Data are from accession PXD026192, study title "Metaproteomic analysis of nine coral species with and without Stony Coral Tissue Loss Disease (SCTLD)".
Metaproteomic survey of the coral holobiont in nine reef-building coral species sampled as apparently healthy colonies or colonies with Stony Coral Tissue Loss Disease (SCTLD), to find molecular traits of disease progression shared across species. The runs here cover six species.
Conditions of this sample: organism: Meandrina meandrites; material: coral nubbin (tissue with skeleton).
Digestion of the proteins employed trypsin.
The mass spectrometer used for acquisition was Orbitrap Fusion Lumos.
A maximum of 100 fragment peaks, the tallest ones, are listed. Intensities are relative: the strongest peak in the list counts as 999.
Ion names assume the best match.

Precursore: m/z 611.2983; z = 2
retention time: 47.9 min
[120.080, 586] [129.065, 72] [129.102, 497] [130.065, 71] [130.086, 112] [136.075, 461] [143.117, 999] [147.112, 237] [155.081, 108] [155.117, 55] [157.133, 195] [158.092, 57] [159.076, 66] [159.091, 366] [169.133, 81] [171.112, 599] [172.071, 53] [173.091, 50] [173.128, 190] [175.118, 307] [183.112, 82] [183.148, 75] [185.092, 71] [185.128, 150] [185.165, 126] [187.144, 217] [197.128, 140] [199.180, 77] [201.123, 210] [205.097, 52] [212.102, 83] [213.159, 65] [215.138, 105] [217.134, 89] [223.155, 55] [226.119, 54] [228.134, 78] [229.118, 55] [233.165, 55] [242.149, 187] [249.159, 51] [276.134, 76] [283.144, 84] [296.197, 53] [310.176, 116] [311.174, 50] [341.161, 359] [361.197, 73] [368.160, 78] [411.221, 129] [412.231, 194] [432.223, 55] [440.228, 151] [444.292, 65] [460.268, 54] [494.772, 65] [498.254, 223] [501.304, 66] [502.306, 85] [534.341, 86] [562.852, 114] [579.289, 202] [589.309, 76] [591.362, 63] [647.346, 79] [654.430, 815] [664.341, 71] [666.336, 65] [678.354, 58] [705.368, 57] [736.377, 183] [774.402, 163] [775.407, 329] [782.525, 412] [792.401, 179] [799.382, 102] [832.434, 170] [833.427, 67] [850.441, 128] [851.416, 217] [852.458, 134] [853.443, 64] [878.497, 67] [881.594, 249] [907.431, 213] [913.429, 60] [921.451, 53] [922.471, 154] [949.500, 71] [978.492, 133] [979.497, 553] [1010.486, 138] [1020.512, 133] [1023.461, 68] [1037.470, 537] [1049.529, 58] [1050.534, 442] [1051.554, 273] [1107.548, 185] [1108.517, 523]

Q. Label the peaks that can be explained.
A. imm. F 120.080, a2 157.133, y1-17 158.092, imm. W 159.091, y1 175.118, b2 185.128, b3 242.149, y2 361.197, y3 460.268, y4 589.309, y5 736.377, y6 851.416, y8 1037.470, y9 1108.517

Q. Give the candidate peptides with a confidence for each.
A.
1. IAGEDFEVWR | 99%